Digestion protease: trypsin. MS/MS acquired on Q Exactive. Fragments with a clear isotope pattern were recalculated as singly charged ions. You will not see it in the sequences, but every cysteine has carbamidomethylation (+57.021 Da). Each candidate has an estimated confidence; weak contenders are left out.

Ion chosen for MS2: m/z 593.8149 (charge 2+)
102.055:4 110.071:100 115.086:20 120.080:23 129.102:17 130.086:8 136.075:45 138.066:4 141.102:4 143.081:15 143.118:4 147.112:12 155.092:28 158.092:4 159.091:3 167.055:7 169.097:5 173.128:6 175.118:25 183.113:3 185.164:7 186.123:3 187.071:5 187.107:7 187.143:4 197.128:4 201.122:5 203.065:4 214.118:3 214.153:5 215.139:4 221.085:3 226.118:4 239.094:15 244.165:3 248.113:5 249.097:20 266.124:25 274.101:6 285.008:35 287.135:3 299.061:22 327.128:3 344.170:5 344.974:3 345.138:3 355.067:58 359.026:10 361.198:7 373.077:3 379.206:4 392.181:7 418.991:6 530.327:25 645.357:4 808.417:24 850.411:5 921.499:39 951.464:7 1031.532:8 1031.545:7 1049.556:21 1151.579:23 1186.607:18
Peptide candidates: {"HQIYDLIER": 0.99}
Modified residues: none
Formula: C53H83N15O16
Theoretical neutral mass: 1185.6142 Da
Precursor error: +0.9 ppm
Explained intensity: 45%
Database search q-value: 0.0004
Measured neutral mass: 1185.615 Da
Stretches of unproven order: L6-E8
Assigned peaks:
ion	m/z
imm(E)	102.055
imm(H)	110.071
imm(Y)	136.075
y1-NH3	158.092
y1	175.118
b2-H2O	248.113
b2-NH3	249.097
b2	266.124
y2-NH3	287.135
b3-H2O	361.198
b3	379.206
int(IYD)	392.181
y4	530.327
y5	645.357
y6	808.417
y7	921.499
y8-H2O	1031.545
y8	1049.556